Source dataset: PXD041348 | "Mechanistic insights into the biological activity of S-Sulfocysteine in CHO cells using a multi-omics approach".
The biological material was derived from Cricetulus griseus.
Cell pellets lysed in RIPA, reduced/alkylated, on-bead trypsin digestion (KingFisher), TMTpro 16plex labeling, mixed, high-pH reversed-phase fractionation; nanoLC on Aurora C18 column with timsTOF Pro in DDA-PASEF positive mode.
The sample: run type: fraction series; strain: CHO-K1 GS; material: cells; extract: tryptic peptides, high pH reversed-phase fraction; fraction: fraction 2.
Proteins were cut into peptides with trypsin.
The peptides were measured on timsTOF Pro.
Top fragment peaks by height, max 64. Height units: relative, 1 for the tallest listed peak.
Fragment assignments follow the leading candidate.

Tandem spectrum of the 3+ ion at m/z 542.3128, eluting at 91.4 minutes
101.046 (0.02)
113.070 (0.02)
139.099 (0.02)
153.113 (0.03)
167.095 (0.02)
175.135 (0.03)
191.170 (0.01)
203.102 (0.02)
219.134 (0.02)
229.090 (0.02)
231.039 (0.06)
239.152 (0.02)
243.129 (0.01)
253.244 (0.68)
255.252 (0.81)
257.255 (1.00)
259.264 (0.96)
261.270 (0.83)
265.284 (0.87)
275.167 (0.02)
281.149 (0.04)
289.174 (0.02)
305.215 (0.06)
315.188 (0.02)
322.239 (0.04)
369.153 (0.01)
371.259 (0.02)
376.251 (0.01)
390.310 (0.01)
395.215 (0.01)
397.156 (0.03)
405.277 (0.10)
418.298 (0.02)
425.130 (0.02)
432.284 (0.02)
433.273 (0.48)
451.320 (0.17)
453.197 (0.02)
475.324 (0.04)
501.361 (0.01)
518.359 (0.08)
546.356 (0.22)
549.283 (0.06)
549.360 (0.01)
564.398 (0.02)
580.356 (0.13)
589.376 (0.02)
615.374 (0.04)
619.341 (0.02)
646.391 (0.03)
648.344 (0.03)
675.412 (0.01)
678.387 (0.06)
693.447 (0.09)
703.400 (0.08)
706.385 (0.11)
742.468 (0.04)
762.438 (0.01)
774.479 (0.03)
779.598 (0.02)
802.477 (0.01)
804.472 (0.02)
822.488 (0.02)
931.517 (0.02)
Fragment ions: 451.320 = y1 | 580.356 = y2 | 693.447 = y3 | 822.488 = y4 | 433.273 = b1 | 546.356 = b2 | 706.385 = b3 | 804.472 = y4-18 | 405.277 = a1 | 518.359 = a2 | 678.387 = a3 | 305.215 = intact tag
Suggested sequence: (tmtpro)-QIC(cam)PELEK(tmtpro)
Confidence: 0.99
Competing matches: nothing close
Formula: C59[13C]14H123N13[15N]4O21S | Error: +0.9 ppm | Share of listed intensity explained: 19% | Cleavages seen: 7 of 7 | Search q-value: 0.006 | Species: Cricetulus griseus | Neutral mass: 1623.917 Da | Order taken from the database: none